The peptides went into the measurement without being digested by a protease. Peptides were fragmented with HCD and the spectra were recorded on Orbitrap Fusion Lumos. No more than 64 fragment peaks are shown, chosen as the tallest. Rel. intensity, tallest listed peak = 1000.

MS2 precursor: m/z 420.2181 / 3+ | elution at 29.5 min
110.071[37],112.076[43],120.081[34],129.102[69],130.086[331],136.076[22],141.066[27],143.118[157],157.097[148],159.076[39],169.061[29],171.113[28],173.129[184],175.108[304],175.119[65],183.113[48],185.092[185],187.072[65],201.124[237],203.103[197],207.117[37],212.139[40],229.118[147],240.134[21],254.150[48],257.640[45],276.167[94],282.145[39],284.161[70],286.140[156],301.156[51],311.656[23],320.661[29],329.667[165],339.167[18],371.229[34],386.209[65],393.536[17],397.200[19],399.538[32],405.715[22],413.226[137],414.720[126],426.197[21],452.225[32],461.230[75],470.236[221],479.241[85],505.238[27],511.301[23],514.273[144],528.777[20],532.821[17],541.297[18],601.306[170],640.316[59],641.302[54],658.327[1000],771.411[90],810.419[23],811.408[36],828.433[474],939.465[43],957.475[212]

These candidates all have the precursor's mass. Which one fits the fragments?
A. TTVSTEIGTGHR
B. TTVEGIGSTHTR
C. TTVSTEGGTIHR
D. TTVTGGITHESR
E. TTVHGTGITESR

Answer: B
The number of matched b and y ions is 5 for A, 18 for B, 5 for C, 5 for D and 5 for E.

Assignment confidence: very strong, 99%
Peak identities: 175.119 y1 | 276.167 y2 | 413.226 y3 | 207.117 y3++ | 514.273 y4 | 257.640 y4++ | 601.306 y5 | 301.156 y5++ | 658.327 y6 | 329.667 y6++ | 771.411 y7 | 386.209 y7++ | 828.433 y8 | 414.720 y8++ | 957.475 y9 | 479.241 y9++ | 528.777 y10++ | 203.103 b2 | 640.316 y6-H2O | 641.302 y6-NH3 | 320.661 y6-H2O++ | 810.419 y8-H2O | 811.408 y8-NH3 | 405.715 y8-H2O++ | 939.465 y9-H2O | 470.236 y9-H2O++ | 185.092 b2-H2O | 284.161 b3-H2O | 175.108 a2 | 143.118 int(GI-CO) | 159.076 int(EG-CO) | 169.061 int(EG-H2O) | 171.113 int(GI) | 173.129 int(TV-CO) | 183.113 int(TV-H2O) | 187.072 int(EG) | 201.124 int(TV) | 229.118 int(VE) | 286.140 int(VEG) | 110.071 immonium H